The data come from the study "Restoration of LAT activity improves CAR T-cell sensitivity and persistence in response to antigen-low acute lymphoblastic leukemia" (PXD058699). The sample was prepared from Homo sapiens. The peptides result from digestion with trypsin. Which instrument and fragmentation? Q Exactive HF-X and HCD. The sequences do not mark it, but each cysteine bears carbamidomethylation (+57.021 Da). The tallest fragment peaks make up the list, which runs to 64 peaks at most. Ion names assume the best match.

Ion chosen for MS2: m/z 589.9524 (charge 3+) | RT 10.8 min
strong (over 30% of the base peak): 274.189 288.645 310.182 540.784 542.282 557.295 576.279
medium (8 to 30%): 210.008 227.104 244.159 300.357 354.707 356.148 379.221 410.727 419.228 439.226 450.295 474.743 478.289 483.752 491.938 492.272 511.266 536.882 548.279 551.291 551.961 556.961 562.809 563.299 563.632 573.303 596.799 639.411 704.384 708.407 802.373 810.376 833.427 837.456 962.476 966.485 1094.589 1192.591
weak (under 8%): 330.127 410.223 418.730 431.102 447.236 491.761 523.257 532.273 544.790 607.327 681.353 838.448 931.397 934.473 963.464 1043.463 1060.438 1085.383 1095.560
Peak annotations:
m/z 310.182: y2
m/z 439.226: y3
m/z 576.279: y4
m/z 288.645: y4++
m/z 708.407: y5
m/z 354.707: y5++
m/z 837.456: y6
m/z 419.228: y6++
m/z 966.485: y7
m/z 483.752: y7++
m/z 548.279: y8++
m/z 1192.591: y9
m/z 596.799: y9++
m/z 330.127: b2
m/z 802.373: b6
m/z 931.397: b7
m/z 1060.438: b8
m/z 410.223: y6-H2O++
m/z 474.743: y7-H2O++
m/z 379.221: b3-H3PO4
m/z 478.289: b4-H3PO4
m/z 704.384: b6-H3PO4
m/z 833.427: b7-H3PO4
m/z 962.476: b8-H3PO4
m/z 1094.589: b9-H3PO4
m/z 557.295: precursor-H3PO4+++
m/z 227.104: internal PE
m/z 356.148: internal PEE
m/z 410.727: y6-H2O++ iso1
First choice: R(+6)S(ph)FVPEEEK(+4)HEER(+6), probability 99%
Chemical formula: C59[13C]12H107[2H]4N22O28P | Theoretical neutral mass: 1766.8329 Da | Mass error: +1.4 ppm | Protein match: PHD finger protein 14 (PHF14, O94880) | Position in protein: 834-846 | Species: Homo sapiens | Observed mass: 1766.835 Da | Order taken from the database: R1-S2, F3-V4, E12-R13